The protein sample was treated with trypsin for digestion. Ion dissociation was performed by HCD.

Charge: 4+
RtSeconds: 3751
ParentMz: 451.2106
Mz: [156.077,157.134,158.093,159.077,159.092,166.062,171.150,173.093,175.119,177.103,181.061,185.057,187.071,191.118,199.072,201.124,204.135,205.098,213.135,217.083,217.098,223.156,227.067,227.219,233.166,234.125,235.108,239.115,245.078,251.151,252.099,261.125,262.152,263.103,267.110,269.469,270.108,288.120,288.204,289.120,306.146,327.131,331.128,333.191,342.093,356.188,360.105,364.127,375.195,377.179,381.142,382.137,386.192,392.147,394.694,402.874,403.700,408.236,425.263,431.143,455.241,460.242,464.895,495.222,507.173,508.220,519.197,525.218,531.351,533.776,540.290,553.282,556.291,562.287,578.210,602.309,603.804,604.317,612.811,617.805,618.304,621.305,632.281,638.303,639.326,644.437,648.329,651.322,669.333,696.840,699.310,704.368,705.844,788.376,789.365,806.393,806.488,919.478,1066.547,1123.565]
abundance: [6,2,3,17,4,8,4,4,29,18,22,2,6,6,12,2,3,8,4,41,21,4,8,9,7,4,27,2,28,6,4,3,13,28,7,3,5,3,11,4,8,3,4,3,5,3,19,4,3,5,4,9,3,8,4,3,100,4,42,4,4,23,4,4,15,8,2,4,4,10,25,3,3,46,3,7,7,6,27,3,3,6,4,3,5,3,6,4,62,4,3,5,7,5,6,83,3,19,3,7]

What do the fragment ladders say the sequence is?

Charge 4+ and m/z 451.2106 put the neutral mass of the precursor at 1800.813 Da.

The y ions, taken from the C-terminus, build up from water plus a proton (19.018):
y1 175.119: +156.101 = R
y2 288.204: +113.085 = L/I
y3 425.263: +137.059 = H
y4 540.290: +115.027 = D
y5 669.333: +129.043 = E
y6 806.393: +137.060 = H
y7 919.478: +113.085 = L/I
y8 1066.547: +147.069 = F
y9 1123.565: +57.018 = G
From the end of the y ladder to the whole peptide (MH+): 678.26 = a gap, left open

In the b series, reading runs from the N-terminus and begins at a proton (1.007):
b2 263.103: +262.096 = a gap that fits D + F, or M + M (order open)
b3 392.147: +129.044 = E
b4 507.173: +115.026 = D
b5 578.210: +71.037 = A

b 578.210 plus y 1123.565 differs from the neutral mass plus two protons by 101.05 = T

Sequence with mass gaps: [gap 262.096]EDATGFLHEDHLR. I and L are not distinguished.

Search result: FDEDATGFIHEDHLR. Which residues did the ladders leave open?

The gap of 262.096 is FD, calculated 262.095.
Peptide mass: 1800.807 Da (calculated).

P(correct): 99%
Explained peaks: y1-17 at 158.093 | internal TG at 159.077 | internal AT at 173.093 | y1 at 175.119 | internal GF-28 at 177.103 | internal DA at 187.071 | internal GF at 205.098 | y3^2+ at 213.135 | internal DE-28 at 217.083 | internal IH-28 at 223.156 | internal DE-18 at 227.067 | a2 at 235.108 | internal HE-28 at 239.115 | internal DE at 245.078 | internal IH at 251.151 | b2 at 263.103 | internal HE at 267.110 | y6^3+ at 269.469 | internal DAT-18 at 270.108 | internal DAT at 288.120 | y2 at 288.204 | internal TGF at 306.146 | internal DED-18 at 342.093 | y8^3+ at 356.188 | internal DED at 360.105 | internal HED-18 at 364.127 | y9^3+ at 375.195 | internal HED at 382.137 | b3 at 392.147 | y6-18^2+ at 394.694 | y6^2+ at 403.700 | y3-17 at 408.236 | y3 at 425.263 | internal DEDA at 431.143 | internal GFIH at 455.241 | y7^2+ at 460.242 | internal IHED at 495.222 | b4 at 507.173 | internal HEDH at 519.197 | y8^2+ at 533.776 | y4 at 540.290 | y9-18^2+ at 553.282 | y9^2+ at 562.287 | b5 at 578.210 | y10-18^2+ at 603.804 | y10^2+ at 612.811 | y11-18^2+ at 639.326 | y11^2+ at 648.329 | y5-18 at 651.322 | y5 at 669.333 | y12-18^2+ at 696.840 | y12^2+ at 705.844 | y6-18 at 788.376 | y6-17 at 789.365 | y6 at 806.393 | y7 at 919.478 | y8 at 1066.547 | y9 at 1123.565